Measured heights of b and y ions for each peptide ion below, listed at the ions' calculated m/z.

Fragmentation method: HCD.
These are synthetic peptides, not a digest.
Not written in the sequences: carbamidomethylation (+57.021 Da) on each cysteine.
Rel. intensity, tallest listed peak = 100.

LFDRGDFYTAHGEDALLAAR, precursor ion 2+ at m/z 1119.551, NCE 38
175.12,54.0%(y1) 246.16,5.0%(y2) 261.16,5.0%(b2) 317.19,11.0%(y3) 430.28,4.0%(y4) 532.29,10.0%(b4)
543.36,4.0%(y5) 589.31,4.0%(b5) 614.40,100.0%(y6) 662.31,6.0%(b11++) 690.82,5.0%(b12++) 704.34,61.0%(b6)
729.43,17.0%(y7) 812.85,49.0%(b14++) 848.37,33.0%(b15++) 851.40,4.0%(b7) 904.92,11.0%(b16++) 915.49,29.0%(y9)
931.96,23.0%(y17++) 1014.47,5.0%(b8) 1052.55,25.0%(y10) 1115.52,5.0%(b9) 1123.59,15.0%(y11) 1186.55,17.0%(b10)
1224.63,11.0%(y12) 1387.70,3.0%(y13) 1534.76,13.0%(y14) 1624.70,12.0%(b14)

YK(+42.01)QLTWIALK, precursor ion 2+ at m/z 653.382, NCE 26
147.11,16.0%(y1) 260.20,8.0%(y2) 331.23,30.0%(y3) 334.18,93.0%(b2) 444.32,8.0%(y4) 462.23,33.0%(b3)
571.85,11.0%(y9++) 630.40,30.0%(y5) 731.45,32.0%(y6) 844.53,47.0%(y7) 972.59,100.0%(y8)

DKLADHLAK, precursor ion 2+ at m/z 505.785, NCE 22
147.11,14.0%(y1) 218.15,11.0%(y2) 244.13,48.0%(b2) 331.23,5.0%(y3) 357.21,23.0%(b3) 384.22,2.0%(y7++)
397.21,2.0%(b7++) 428.25,11.0%(b4) 432.73,7.0%(b8++) 448.27,63.0%(y8++) 468.29,37.0%(y4) 543.28,33.0%(b5)
583.32,18.0%(y5) 654.36,65.0%(y6) 680.34,5.0%(b6) 767.44,100.0%(y7) 793.42,13.0%(b7) 864.46,19.0%(b8)